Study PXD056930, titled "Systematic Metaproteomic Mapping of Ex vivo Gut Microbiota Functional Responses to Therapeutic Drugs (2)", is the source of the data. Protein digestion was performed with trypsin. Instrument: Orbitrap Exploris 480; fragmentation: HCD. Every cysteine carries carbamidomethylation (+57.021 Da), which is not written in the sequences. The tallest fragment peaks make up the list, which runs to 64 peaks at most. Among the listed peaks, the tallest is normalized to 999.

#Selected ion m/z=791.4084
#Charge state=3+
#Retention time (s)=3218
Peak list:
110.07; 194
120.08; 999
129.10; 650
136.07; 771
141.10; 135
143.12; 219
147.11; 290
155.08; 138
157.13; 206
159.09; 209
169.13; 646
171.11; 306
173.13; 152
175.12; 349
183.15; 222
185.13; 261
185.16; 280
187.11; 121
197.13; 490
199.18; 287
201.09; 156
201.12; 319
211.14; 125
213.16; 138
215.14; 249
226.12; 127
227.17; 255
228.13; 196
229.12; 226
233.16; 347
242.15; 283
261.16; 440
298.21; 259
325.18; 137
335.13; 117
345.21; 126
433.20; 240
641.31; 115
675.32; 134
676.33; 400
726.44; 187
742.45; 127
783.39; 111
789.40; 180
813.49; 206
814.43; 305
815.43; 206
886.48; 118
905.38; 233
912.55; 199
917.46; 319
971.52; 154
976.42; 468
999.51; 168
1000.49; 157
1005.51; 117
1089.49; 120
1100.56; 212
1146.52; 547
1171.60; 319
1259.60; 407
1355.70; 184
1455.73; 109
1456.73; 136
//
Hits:
  LFAESGAIQPVLGIADDLEGDNK, 99%
Calculated mass: 2371.1907 Da
Mass error: +5.3 ppm
Intensity explained: 39%
Backbone bonds with an ion: 12 of 22
Order not fixed by the main ion series: L1-F2, A3-A7, P10-V11, L18-E19, G20-N22
Interpreted peaks:
- immonium F, 120.08
- y(1)-H2O, 129.10
- y(1), 147.11
- a(2), 233.16
- internal GAI, 242.15
- b(2), 261.16
- internal QPV, 325.18
- y(4), 433.20
- y(6), 675.32
- b(7), 676.33
- y(15)-H2O(2+), 783.39
- b(8), 789.40
- y(8), 905.38
- b(9), 917.46
- y(9), 976.42
- y(10), 1089.49
- y(11), 1146.52
- y(12), 1259.60
- y(14), 1455.73
- y(14)+i, 1456.73